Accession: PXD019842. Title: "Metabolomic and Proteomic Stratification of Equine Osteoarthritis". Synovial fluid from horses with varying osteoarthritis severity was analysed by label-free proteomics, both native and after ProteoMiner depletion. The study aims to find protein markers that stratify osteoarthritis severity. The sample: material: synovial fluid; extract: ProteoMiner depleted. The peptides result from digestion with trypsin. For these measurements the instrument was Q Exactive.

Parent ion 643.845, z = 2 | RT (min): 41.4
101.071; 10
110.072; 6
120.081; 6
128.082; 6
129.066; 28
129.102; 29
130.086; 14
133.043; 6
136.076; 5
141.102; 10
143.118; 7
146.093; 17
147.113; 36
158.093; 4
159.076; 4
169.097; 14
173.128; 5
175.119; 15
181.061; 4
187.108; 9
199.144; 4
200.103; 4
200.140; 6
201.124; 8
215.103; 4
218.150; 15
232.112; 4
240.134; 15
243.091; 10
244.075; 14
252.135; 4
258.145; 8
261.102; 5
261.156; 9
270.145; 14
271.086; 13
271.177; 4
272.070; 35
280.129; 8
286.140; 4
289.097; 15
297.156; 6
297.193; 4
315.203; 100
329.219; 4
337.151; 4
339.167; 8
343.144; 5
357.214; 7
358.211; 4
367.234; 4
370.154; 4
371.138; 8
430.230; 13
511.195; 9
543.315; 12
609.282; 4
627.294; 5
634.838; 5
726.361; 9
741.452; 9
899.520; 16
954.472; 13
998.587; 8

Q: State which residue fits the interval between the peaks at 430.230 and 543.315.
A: The separation is 113.085, consistent with leucine or isoleucine (L/I) at residue mass 113.084.

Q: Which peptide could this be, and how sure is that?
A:
1) QC[+57.0215]VGTVVLDPAK [0.99]

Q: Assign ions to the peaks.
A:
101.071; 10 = a1
110.072; 6 = unassigned
120.081; 6 = unassigned
128.082; 6 = unassigned
129.066; 28 = unassigned
129.102; 29 = y1-18
130.086; 14 = y1-17
133.043; 6 = imm. C(cam)
136.076; 5 = unassigned
141.102; 10 = int(PA-28)
143.118; 7 = unassigned
146.093; 17 = unassigned
147.113; 36 = y1
158.093; 4 = unassigned
159.076; 4 = int(GT)
169.097; 14 = int(PA)
173.128; 5 = unassigned
175.119; 15 = unassigned
181.061; 4 = unassigned
187.108; 9 = unassigned
199.144; 4 = int(VV)
200.103; 4 = unassigned
200.140; 6 = y2-18
201.124; 8 = y2-17
215.103; 4 = unassigned
218.150; 15 = y2
232.112; 4 = unassigned
240.134; 15 = int(VGT-18)
243.091; 10 = unassigned
244.075; 14 = unassigned
252.135; 4 = unassigned
258.145; 8 = int(VGT)
261.102; 5 = a2
261.156; 9 = unassigned
270.145; 14 = unassigned
271.086; 13 = b2-18
271.177; 4 = unassigned
272.070; 35 = b2-17
280.129; 8 = unassigned
286.140; 4 = unassigned
289.097; 15 = b2
297.156; 6 = unassigned
297.193; 4 = y3-18
315.203; 100 = y3
329.219; 4 = unassigned
337.151; 4 = unassigned
339.167; 8 = unassigned
343.144; 5 = unassigned
357.214; 7 = int(VGTV)
358.211; 4 = unassigned
367.234; 4 = unassigned
370.154; 4 = b3-18
371.138; 8 = b3-17
430.230; 13 = y4
511.195; 9 = unassigned
543.315; 12 = y5
609.282; 4 = unassigned
627.294; 5 = b6-18
634.838; 5 = precursor-18^2
726.361; 9 = b7-18
741.452; 9 = y7
899.520; 16 = y9
954.472; 13 = b9-18
998.587; 8 = y10

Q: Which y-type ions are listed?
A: y1, y2, y3, y4, y5, y7, y9 and y10.

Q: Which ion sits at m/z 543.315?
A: The ion y5 gives the peak at m/z 543.315; it corresponds to the last 5 residues (LDPAK), charge 1+.

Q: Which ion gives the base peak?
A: Peak at m/z 315.203, assigned y3: the last 3 residues (PAK), charge 1+.